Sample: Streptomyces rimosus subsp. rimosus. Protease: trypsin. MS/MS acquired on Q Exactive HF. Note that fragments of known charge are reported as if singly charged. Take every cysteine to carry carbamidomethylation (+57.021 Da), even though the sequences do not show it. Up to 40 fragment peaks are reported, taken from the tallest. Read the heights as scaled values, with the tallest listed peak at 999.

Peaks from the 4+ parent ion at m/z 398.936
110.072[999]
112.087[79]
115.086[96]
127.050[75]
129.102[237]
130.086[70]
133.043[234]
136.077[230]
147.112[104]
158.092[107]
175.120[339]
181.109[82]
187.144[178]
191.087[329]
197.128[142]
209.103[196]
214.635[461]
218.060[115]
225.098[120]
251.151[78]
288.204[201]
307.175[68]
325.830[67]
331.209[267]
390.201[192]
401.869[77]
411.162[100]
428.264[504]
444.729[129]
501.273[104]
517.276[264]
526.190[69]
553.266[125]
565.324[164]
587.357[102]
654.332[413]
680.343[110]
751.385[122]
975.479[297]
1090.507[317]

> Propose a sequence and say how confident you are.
{"CGATLDSHADHPGVR": 0.99}

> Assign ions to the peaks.
110.072  H immonium
112.087  R-NH3 immonium
133.043  a1
158.092  y1-NH3
175.120  y1
181.109  HA-CO internal
209.103  HA internal
214.635  y4^2+
218.060  b2
225.098  SH internal
325.830  y9^3+
331.209  y3
401.869  y11^3+
411.162  DSHA internal
428.264  y4
444.729  y8^2+
565.324  y5
680.343  y6
751.385  y7
975.479  y9
1090.507  y10

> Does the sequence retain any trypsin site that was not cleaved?
No missed sites.